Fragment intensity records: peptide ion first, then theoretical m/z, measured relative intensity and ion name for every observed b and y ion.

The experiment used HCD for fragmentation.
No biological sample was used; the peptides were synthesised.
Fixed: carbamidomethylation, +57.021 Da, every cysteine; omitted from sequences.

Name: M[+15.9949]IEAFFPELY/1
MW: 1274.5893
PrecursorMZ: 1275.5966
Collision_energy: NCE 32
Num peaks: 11
182.081 74 y1
261.127 583 b2
295.165 191 y2
390.169 774 b3
424.208 22 y3
461.206 999 b4
521.261 539 y4
608.275 272 b5
668.329 209 y5
755.343 45 b6
981.439 7 b8

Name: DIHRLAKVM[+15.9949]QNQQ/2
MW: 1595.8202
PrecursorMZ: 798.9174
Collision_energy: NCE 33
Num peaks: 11
147.076 483 y1
275.135 189 y2
353.703 85 b6 2+
366.177 283 b3
389.178 143 y3
417.751 243 b7 2+
467.285 182 b8 2+
522.278 670 b4
635.362 283 b5
661.854 156 b11 2+
706.399 999 b6

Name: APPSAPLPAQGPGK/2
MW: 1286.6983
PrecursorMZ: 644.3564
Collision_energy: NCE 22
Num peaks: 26
147.113 6 y1
169.097 598 b2
266.150 67 b3
301.187 21 y3
353.182 91 b4
358.208 47 y4
424.219 736 b5
432.751 11 y9 2+
468.269 15 y10 2+
486.267 18 y5
521.272 10 b6
557.304 5 y6
560.311 556 y12 2+
608.838 958 y13 2+
634.356 116 b7
654.357 199 y7
767.441 19 y8
802.446 14 b9
864.494 999 y9
930.504 26 b10
935.531 87 y10
987.526 17 b11
1022.563 72 y11
1119.616 807 y12
1141.600 6 b13
1216.668 4 y13

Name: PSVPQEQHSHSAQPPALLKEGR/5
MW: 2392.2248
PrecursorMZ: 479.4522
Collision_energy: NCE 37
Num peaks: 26
175.119 220 y1
181.095 86 y3 2+
185.092 462 b2
232.140 437 y2
245.143 37 y4 2+
284.160 283 b3
301.685 64 y5 2+
358.227 57 y6 2+
361.183 504 y3
376.512 53 b10 3+
381.213 55 b4
393.745 96 y7 2+
405.523 54 b11 3+
442.272 714 y8 2+
471.888 147 b13 3+
489.278 824 y4
490.798 999 y9 2+
509.272 58 b5
564.265 75 b10 2+
602.362 620 y5
643.300 98 b12 2+
707.329 195 b13 2+
715.446 333 y6
786.483 377 y7
883.536 655 y8
980.589 314 y9

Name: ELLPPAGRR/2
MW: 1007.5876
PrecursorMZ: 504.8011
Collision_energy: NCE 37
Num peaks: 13
175.119 456 y1
230.143 16 y4 2+
243.134 485 b2
278.669 346 y5 2+
327.196 999 y6 2+
383.738 136 y7 2+
388.242 16 y3
440.280 25 y8 2+
459.279 46 y4
556.331 301 y5
653.384 496 y6
766.468 37 y7
834.483 22 b8

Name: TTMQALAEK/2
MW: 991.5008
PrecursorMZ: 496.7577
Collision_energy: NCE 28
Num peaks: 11
147.113 999 y1
203.103 163 b2
276.155 33 y2
330.190 7 y6 2+
347.193 76 y3
395.710 56 y7 2+
446.234 20 y8 2+
460.277 67 y4
531.314 155 y5
790.413 344 y7
891.460 43 y8